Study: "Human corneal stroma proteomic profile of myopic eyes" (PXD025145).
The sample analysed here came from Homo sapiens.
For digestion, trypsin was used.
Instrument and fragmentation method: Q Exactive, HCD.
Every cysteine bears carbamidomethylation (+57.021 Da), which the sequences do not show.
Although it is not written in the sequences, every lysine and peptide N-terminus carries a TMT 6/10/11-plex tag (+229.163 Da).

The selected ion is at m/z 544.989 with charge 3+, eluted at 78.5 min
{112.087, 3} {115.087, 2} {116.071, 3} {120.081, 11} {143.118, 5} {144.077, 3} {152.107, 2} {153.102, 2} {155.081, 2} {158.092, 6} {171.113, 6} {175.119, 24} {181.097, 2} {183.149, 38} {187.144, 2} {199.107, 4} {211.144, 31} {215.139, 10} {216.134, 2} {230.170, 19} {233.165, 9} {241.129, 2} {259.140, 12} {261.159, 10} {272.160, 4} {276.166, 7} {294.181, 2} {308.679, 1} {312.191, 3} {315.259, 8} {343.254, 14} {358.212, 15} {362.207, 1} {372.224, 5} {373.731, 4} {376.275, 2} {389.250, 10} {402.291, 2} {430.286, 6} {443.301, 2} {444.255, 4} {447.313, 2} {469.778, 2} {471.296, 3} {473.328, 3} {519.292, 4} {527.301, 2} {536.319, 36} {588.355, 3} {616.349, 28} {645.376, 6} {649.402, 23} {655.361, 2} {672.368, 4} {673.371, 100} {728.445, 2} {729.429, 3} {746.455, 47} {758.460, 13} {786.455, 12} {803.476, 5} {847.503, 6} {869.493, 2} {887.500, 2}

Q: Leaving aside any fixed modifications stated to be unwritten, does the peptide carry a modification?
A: No, nothing to report.

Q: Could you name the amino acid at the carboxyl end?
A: R (arginine).

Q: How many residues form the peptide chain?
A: 13 residues long.

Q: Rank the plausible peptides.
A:
1. LSDAGITPLFLTR | confident, 99%

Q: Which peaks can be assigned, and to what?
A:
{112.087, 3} [immonium R-17] {115.087, 2} [?] {116.071, 3} [?] {120.081, 11} [immonium F] {143.118, 5} [int. GI-28] {144.077, 3} [?] {152.107, 2} [?] {153.102, 2} [?] {155.081, 2} [?] {158.092, 6} [y1-17] {171.113, 6} [int. GI] {175.119, 24} [y1] {181.097, 2} [int. TP-18] {183.149, 38} [int. PL-28] {187.144, 2} [int. IT-28] {199.107, 4} [int. TP] {211.144, 31} [int. PL] {215.139, 10} [int. IT] {216.134, 2} [?] {230.170, 19} [intact tag] {233.165, 9} [int. LF-28] {241.129, 2} [?] {259.140, 12} [y2-17] {261.159, 10} [int. LF] {272.160, 4} [int. GIT] {276.166, 7} [y2] {294.181, 2} [int. ITP-18] {308.679, 1} [?] {312.191, 3} [int. ITP] {315.259, 8} [a1] {343.254, 14} [b1] {358.212, 15} [int. PLF] {362.207, 1} [int. FLT] {372.224, 5} [y3-17] {373.731, 4} [y6^2] {376.275, 2} [?] {389.250, 10} [y3] {402.291, 2} [a2] {430.286, 6} [b2] {443.301, 2} [?] {444.255, 4} [?] {447.313, 2} [?] {469.778, 2} [?] {471.296, 3} [int. PLFL] {473.328, 3} [?] {519.292, 4} [y4-17] {527.301, 2} [b3-18] {536.319, 36} [y4] {588.355, 3} [a4] {616.349, 28} [b4] {645.376, 6} [a5] {649.402, 23} [y5] {655.361, 2} [b5-18] {672.368, 4} [?] {673.371, 100} [b5] {728.445, 2} [y6-18] {729.429, 3} [y6-17] {746.455, 47} [y6] {758.460, 13} [a6] {786.455, 12} [b6] {803.476, 5} [?] {847.503, 6} [y7] {869.493, 2} [b7-18] {887.500, 2} [b7]

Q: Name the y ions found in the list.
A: y1, y2, y3, y4, y5, y6 and y7.

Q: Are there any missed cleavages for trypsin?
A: Zero.

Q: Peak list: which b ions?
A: b1, b2, b4, b5, b6 and b7.

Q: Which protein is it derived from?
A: Collagen alpha-3(VI) chain (COL6A3, P12111), residues 2533 to 2545.